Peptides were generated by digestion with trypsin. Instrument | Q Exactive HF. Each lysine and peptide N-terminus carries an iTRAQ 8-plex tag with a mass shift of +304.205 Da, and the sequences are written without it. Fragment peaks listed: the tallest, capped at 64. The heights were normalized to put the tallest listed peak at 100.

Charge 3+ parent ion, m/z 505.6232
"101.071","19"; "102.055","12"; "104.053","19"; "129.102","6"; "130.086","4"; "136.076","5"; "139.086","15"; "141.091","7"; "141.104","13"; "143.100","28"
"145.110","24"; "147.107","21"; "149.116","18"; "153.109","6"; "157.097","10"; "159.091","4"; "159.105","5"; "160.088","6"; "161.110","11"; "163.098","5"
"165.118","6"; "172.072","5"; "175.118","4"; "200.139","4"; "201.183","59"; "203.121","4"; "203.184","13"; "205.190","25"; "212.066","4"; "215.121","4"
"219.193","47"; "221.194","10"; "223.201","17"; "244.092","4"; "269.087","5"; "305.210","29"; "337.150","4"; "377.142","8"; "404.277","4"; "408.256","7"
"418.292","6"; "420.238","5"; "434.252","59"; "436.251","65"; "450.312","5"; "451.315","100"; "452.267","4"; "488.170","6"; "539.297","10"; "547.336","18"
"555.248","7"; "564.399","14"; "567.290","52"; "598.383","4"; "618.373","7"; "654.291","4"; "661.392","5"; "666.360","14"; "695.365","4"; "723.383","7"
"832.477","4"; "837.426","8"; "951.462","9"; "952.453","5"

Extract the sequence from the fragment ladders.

The precursor has m/z 505.6232 and charge 3+, which gives a neutral mass of 1513.848 Da.

Starting from a proton (1.007), the b series reads from the N-terminus:
b1 436.251: +435.244 = M with the terminal +304.21
b2 567.290: +131.039 = M
b3 666.360: +99.070 = V
b4 723.383: +57.023 = G
b5 837.426: +114.043 = N
b6 951.462: +114.036 = N
Last b -> MH+ - H2O (whole peptide): 545.38 = maybe K(+304.21) + L/I; order not shown

Putting the steps together: MMVGNN[545.38]. This is not a full sequence.

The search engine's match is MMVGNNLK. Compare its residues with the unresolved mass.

Gap 545.38 -> LK(itraq8) (545.384)
The whole peptide comes to 1513.857 Da, against 1513.848 measured.

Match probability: 99%
Ion assignments: 104.053 M immonium, 305.210 intact tag, 408.256 a1, 436.251 b1, 451.315 y1, 539.297 a2, 564.399 y2, 567.290 b2, 666.360 b3, 723.383 b4, 832.477 y5-NH3, 837.426 b5, 951.462 b6